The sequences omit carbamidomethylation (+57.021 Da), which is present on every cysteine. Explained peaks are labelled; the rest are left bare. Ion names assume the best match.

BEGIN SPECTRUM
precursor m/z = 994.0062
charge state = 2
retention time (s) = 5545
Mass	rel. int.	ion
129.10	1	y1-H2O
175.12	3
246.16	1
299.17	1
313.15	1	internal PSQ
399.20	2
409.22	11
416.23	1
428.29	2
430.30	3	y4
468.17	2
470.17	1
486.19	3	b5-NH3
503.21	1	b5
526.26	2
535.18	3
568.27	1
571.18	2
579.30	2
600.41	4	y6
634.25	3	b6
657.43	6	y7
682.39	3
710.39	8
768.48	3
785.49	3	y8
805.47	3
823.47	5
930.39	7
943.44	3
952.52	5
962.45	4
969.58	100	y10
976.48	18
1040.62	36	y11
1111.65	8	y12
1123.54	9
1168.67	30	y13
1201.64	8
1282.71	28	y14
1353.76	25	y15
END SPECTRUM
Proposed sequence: VSDSNMANGAAPSQGGLGLIK - 99%
Error: +6.9 ppm
Backbone bonds with an ion: 11 of 20
Protein match: Eukaryotic translation initiation factor 3 subunit E (BN1205_020770, B6KDN0)
Taxon: Toxoplasma gondii
Neutral mass: 1985.998 Da
Order not fixed by the main ion series: V1-N5, P12-S13, G16-L17, G18-K21

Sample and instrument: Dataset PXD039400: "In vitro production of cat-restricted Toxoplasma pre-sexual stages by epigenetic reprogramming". Species in the dataset: Homo sapiens and Toxoplasma gondii RH. The sample: strain: RH AP2XII-1 mAID / AP2XI-2 mAID; material: infected human foreskin fibroblast cells; genotype: AP2XII-1 and AP2XI-2 conditional double knockdown (auxin-inducible degron); treatment: indole-3-acetic acid (AP2 depletion); time: 48 h; medium: DMEM with 10% fetal bovine serum. Digestion was done with trypsin. Instrument used: Q Exactive HF.